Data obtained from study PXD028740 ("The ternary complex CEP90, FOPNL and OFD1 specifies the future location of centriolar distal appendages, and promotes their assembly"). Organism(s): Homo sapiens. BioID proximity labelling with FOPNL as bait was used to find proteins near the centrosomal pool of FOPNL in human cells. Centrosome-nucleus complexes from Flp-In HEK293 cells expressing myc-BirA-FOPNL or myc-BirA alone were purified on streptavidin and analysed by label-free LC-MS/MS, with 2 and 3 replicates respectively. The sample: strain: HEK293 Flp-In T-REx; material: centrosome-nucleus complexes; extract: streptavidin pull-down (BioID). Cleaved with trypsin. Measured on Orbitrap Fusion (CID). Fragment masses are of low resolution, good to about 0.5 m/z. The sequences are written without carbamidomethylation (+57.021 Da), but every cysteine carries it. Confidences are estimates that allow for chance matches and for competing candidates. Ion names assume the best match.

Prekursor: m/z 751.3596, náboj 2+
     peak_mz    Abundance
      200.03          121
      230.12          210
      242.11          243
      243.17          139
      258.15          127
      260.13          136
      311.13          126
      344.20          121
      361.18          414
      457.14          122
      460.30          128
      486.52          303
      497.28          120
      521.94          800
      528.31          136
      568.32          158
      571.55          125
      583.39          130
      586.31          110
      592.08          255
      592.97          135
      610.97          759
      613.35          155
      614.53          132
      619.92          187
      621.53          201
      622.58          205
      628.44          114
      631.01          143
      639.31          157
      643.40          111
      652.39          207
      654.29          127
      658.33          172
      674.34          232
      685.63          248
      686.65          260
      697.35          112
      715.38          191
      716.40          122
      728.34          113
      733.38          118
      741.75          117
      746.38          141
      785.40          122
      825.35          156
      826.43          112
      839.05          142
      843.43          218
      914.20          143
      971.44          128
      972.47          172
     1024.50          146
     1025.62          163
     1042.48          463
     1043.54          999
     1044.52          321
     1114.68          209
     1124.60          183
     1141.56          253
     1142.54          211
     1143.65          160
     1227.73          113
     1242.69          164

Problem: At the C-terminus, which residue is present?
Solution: L/I, that is, leucine or isoleucine.

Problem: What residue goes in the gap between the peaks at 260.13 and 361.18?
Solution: The gap amounts to 101.05; the matching residue is threonine (T) at residue mass 101.05.

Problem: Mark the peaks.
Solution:
m/z 1042.48: b11
m/z 361.18: y3
m/z 1141.56: b12
m/z 242.11: y2-H2O
m/z 843.43: b9
m/z 1142.54: b12 M+1
m/z 230.12: a2
m/z 715.38: b7
m/z 1124.60: b12-NH3
m/z 1242.69: b13
m/z 568.32: b6-H2O
m/z 825.35: b9-H2O
m/z 1024.50: b11-H2O
m/z 260.13: y2
m/z 971.44: b10
m/z 460.30: y4
m/z 258.15: b2
m/z 311.13: b3-H2O
m/z 344.20: y3-NH3
m/z 497.28: b5-H2O
m/z 697.35: b7-H2O
m/z 586.31: b6

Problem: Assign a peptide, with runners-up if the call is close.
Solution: EQAGEAEGAQAVTQL [99%]

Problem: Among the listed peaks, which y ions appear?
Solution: y2, y3 and y4.

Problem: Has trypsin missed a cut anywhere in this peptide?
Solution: No missed sites.

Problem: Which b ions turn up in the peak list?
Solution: b2, b6, b7, b9, b10, b11, b12 and b13.